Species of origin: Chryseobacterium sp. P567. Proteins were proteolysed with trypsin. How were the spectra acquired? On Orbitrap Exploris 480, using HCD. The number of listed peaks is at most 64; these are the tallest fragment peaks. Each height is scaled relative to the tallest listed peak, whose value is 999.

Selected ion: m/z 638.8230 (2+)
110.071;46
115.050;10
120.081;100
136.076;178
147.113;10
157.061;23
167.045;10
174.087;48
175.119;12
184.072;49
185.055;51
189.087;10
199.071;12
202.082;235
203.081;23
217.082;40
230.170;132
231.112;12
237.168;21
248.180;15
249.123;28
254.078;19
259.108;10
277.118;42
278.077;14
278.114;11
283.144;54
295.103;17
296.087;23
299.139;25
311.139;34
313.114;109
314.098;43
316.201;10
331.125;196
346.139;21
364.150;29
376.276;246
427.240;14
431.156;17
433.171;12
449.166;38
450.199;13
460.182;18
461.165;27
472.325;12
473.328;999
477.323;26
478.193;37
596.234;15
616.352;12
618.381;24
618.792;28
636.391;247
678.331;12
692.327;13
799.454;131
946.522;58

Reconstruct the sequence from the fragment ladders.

The 2+ precursor ion, m/z 638.8230, has neutral mass 1275.631 Da.

y series | from C-terminus | start H2O + H+ (19.018):
y1 376.276: +357.258 = K(+229.16)
y2 473.328: +97.052 = P
y3 636.391: +163.063 = Y
y4 799.454: +163.063 = Y
y5 946.522: +147.068 = F
Between the last y ion and the whole peptide (MH+): 330.12 = a gap, left open

b ladder as read from the N-terminus, with a proton (1.007) as the base:
b2 202.082: +201.075 = perhaps N + S (order unknown)
b3 331.125: +129.043 = E
b4 478.193: +147.068 = F

So far the sequence reads [gap 201.075]EFYYPK[TMT6plex], with masses in place of the unread parts.

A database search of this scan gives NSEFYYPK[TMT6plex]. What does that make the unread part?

NS weighs 201.075, for the gap of 201.075.
The whole peptide comes to 1275.634 Da, against 1275.631 measured.

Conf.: 0.99
Fragment matches:
mz,ion
120.081,imm F
136.076,imm Y
174.087,a2
184.072,b2-H2O
185.055,b2-NH3
189.087,int. SE-CO
199.071,int. SE-H2O
202.082,b2
217.082,int. SE
230.170,cleaved tag
249.123,int. EF-CO
259.108,int. EF-H2O
277.118,int. EF
283.144,int. FY-CO
311.139,int. FY
313.114,b3-H2O
314.098,b3-NH3
331.125,b3
346.139,int. SEF-H2O
364.150,int. SEF
376.276,y1
450.199,a4
460.182,b4-H2O
461.165,b4-NH3
473.328,y2
478.193,b4
618.381,y3-H2O
636.391,y3
799.454,y4
946.522,y5